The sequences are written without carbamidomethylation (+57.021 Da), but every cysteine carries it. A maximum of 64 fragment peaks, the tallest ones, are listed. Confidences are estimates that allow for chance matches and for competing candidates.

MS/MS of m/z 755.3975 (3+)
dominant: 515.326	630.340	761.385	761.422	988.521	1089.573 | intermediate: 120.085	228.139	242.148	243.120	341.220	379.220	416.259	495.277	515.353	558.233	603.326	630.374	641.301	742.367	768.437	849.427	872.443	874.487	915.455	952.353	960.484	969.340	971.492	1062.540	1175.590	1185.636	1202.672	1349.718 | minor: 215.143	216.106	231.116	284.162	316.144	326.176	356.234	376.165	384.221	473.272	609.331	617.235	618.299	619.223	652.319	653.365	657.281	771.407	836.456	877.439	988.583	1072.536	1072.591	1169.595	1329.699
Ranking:
  GVAALQNNFFITNLMDVLQR (confidence 90%)
Formula: C101H162N28O29S
Bond coverage: 8 of 19
Protein match: Tripartite motif-containing protein 2 (TRIM2, Q9C040)
Residues: 73-92
Observed mass: 2263.171 Da
Order not shown by the fragments: G1-F9, M15-D16, L18-R20
Peaks accounted for: 242.148: int(VAA), 384.221: int(AALQ), 416.259: y3, 515.326: y4, 761.385: y6, 874.487: y7, 915.455: b9, 971.492: y8-NH3, 988.521: y8, 1062.540: b10, 1072.536: y9-NH3, 1089.573: y9, 1185.636: y10-NH3, 1202.672: y10, 1349.718: y11

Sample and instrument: Derived from Homo sapiens. Shotgun proteome profiling of a human induced pluripotent stem cell line using a long monolithic silica C18 column without prefractionation. Replicate injections were measured to build a protein database; no experimental comparison is designed. Recorded for this sample: material: induced pluripotent stem cells; strain: 32R1-P32. Proteins were digested with trypsin. Data were collected on TripleTOF 5600.